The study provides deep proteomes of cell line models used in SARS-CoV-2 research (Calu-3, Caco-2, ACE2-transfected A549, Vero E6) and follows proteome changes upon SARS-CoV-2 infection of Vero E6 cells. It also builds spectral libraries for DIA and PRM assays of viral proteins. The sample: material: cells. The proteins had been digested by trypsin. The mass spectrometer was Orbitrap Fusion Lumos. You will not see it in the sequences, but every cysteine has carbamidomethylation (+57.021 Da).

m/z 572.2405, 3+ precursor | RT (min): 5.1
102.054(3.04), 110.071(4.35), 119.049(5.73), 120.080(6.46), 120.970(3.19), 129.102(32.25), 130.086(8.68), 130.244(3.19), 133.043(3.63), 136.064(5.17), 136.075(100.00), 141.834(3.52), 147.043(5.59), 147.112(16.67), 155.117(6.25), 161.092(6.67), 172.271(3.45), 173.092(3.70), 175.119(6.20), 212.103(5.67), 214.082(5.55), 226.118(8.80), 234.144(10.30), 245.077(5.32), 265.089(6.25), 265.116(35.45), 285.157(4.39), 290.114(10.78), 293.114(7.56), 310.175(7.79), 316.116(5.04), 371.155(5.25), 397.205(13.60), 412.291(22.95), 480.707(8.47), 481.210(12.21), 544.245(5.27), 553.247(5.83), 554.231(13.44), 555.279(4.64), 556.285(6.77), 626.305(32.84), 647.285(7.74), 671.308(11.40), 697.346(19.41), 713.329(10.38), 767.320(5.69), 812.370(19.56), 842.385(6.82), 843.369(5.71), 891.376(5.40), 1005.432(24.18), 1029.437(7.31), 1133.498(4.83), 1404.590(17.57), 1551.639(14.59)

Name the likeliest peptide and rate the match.
YEECKYEGCVYSK (almost certain)

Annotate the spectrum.
147.112 y1, 234.144 y2, 397.205 y3, 713.329 y6, 842.385 y7, 1005.432 y8, 647.285 y10(2+), 1551.639 y12, 293.114 b2, 129.102 y1-H2O, 130.086 y1-NH3, 1404.590 y11-H2O, 767.320 y12-H2O(2+), 265.116 a2, 102.054 Imm-E, 133.043 Imm-C(cam), 136.075 Imm-Y

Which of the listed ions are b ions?
b2.

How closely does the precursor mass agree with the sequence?
Compared with the calculated m/z (572.2411), the error amounts to -1.0 ppm.

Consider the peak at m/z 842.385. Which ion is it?
At m/z 842.385 the ion is y7, which denotes the last 7 residues (EGCVYSK), charge 1+.